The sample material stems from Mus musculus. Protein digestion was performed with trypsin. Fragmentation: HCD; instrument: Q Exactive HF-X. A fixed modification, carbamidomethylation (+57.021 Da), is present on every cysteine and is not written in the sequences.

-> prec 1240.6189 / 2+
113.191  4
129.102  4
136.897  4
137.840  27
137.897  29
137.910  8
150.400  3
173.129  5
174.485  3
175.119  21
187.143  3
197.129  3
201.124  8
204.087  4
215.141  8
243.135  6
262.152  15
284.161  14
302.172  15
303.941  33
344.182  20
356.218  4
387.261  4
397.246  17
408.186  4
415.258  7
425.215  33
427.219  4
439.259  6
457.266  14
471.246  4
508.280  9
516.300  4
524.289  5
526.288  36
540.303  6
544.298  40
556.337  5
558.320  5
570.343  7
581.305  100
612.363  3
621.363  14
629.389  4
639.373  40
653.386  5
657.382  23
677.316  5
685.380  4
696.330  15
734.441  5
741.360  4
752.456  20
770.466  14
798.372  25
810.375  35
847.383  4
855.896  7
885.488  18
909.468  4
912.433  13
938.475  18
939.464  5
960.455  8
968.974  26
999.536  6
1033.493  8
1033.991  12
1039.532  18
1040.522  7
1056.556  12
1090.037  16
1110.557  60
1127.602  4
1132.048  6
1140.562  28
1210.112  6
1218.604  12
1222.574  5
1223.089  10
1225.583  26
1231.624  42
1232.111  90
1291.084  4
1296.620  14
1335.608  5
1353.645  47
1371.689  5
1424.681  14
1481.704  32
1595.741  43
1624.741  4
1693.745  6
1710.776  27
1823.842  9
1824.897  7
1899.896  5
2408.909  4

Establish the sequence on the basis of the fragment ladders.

A precursor at m/z 1240.6189 with charge 2+ means a neutral mass of 2479.223 Da.

The y ladder begins at 19.018 (water plus a proton) and is read from the C-terminus:
y1 175.119: +156.101 = R
y2 262.152: +87.033 = S
y3 425.215: +163.063 = Y
y4 524.289: +99.074 = V
y5 581.305: +57.016 = G
y6 696.330: +115.025 = D
y7 810.375: +114.045 = N
y8 938.475: +128.100 = K
y10 1110.557: +172.082 = maybe A + T; order not shown
y11 1225.583: +115.026 = D
y12 1296.620: +71.037 = A
y13 1353.645: +57.025 = G
y14 1424.681: +71.036 = A
y15 1481.704: +57.023 = G
y16 1595.741: +114.037 = N
y17 1710.776: +115.035 = D
y18 1823.842: +113.066 = L/I
Beyond the last y ion, up to the whole peptide (MH+): 656.39 = a stretch that the mass alone does not identify

For the b series, read from the N-terminus and start from a proton (1.007):
b2 201.124: +200.117 = maybe L/I + S, or T + V; order not shown
b3 302.172: +101.048 = T
b4 415.258: +113.086 = L/I
b5 544.298: +129.040 = E
b6 657.382: +113.084 = L/I
b7 770.466: +113.084 = L/I
b8 885.488: +115.022 = D
b9 999.536: +114.048 = N
b10 1056.556: +57.020 = G
b11 1127.602: +71.046 = A

Together the steps give {200.117}TLELLDNGAGAD{172.082}KNDGVYSR, with each open stretch written as its mass. Mass does not tell L from I, so L stands for either.

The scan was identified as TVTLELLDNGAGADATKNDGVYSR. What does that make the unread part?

200.117: TV, 200.116 by calculation
172.082: AT, 172.085 by calculation
Calculated mass 2479.219 Da; observed 2479.223 Da.

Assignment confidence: near certain
Peak identities: {"175.119": "y1", "262.152": "y2", "425.215": "y3", "524.289": "y4", "581.305": "y5", "696.330": "y6", "810.375": "y7", "938.475": "y8", "1110.557": "y10", "1225.583": "y11", "1296.620": "y12", "1353.645": "y13", "1424.681": "y14", "1481.704": "y15", "741.360": "y15(2+)", "1595.741": "y16", "798.372": "y16(2+)", "1710.776": "y17", "855.896": "y17(2+)", "1823.842": "y18", "912.433": "y18(2+)", "968.974": "y19(2+)", "1033.493": "y20(2+)", "1090.037": "y21(2+)", "1140.562": "y22(2+)", "201.124": "b2", "302.172": "b3", "415.258": "b4", "544.298": "b5", "657.382": "b6", "770.466": "b7", "885.488": "b8", "999.536": "b9", "1056.556": "b10", "1127.602": "b11", "408.186": "y3-NH3", "1693.745": "y17-NH3", "847.383": "y17-NH3(2+)", "960.455": "y19-NH3(2+)", "1132.048": "y22-NH3(2+)", "284.161": "b3-H2O", "397.246": "b4-H2O", "526.288": "b5-H2O", "639.373": "b6-H2O", "752.456": "b7-H2O", "173.129": "a2", "387.261": "a4", "516.300": "a5", "629.389": "a6", "1231.624": "prec-H2O(2+)", "1232.111": "prec-NH3(2+)", "187.143": "internal TL-CO", "197.129": "internal TL-H2O", "215.141": "internal TL", "243.135": "internal LE", "344.182": "internal TLE", "356.218": "internal LEL", "457.266": "internal TLEL", "471.246": "internal ELLD", "1033.991": "y20(2+) iso1"}